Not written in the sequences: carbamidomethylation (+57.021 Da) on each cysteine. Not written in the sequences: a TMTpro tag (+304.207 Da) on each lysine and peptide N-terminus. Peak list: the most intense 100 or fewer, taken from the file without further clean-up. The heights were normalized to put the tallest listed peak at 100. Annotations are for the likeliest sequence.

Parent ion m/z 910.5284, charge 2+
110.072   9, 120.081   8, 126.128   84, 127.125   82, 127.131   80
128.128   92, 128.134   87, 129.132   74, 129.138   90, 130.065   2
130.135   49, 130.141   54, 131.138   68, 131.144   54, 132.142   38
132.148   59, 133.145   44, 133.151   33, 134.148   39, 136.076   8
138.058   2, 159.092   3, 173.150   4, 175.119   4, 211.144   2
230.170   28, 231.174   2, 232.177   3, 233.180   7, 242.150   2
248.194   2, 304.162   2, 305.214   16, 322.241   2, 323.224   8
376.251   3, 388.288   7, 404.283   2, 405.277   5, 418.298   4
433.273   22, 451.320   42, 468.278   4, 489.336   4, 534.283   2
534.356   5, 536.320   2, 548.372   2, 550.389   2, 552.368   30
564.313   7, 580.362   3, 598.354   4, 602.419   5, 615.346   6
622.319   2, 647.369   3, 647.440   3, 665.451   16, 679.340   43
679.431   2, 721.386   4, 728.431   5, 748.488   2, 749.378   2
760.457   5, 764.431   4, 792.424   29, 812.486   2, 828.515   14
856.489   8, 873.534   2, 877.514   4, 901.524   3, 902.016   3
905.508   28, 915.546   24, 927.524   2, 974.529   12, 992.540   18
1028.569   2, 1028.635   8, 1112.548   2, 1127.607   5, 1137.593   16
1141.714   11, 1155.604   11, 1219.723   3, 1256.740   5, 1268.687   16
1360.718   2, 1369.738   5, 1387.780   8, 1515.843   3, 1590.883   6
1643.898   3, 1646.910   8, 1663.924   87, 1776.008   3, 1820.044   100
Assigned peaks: 451.32 (y1 +K); 552.37 (y2 +T); 665.45 (y3 +I); 828.52 (y4 +Y); 915.55 (y5 +S); 1028.64 (y6 +L); 1141.71 (y7 +L); 1256.74 (y8 +D); 1387.78 (y9 +M); 433.27 (b1 +Q); 564.31 (b2 +M); 679.34 (b3 +D); 792.42 (b4 +L); 905.51 (b5 +L); 992.54 (b6 +S); 1155.60 (b7 +Y); 1268.69 (b8 +I); 1369.74 (b9 +T); 534.36 (y2-18); 647.44 (y3-18); 974.53 (b6-18); 1137.59 (b7-18); 405.28 (a1); 536.32 (a2); 764.43 (a4); 877.51 (a5); 1127.61 (a7); 901.52 (prec-18^2+); 1820.04 (prec); 136.08 (Y immonium); 305.21 (tag ion); 126.13 (reporter); 127.13 (reporter); 127.13 (reporter); 128.13 (reporter); 128.13 (reporter); 129.13 (reporter); 129.14 (reporter); 130.14 (reporter); 130.14 (reporter); 131.14 (reporter); 131.14 (reporter); 132.14 (reporter); 132.15 (reporter); 133.15 (reporter); 133.15 (reporter); 134.15 (reporter)
Top candidate: QMDLLSYITK
Confidence: near certain, 99%
Other candidates: none close
Molecular formula: C70[13C]14H140N14[15N]4O23S
Theoretical neutral mass: 1819.0411 Da
Explained intensity: 84%
Observed mass: 1819.042 Da

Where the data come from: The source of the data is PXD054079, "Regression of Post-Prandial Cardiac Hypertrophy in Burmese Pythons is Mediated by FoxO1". The sample was obtained from Python bivittatus. Digested with trypsin. The mass spectrometer used for acquisition was Q Exactive HF-X. Where isotope peaks gave a fragment's charge, it was converted to its singly charged m/z.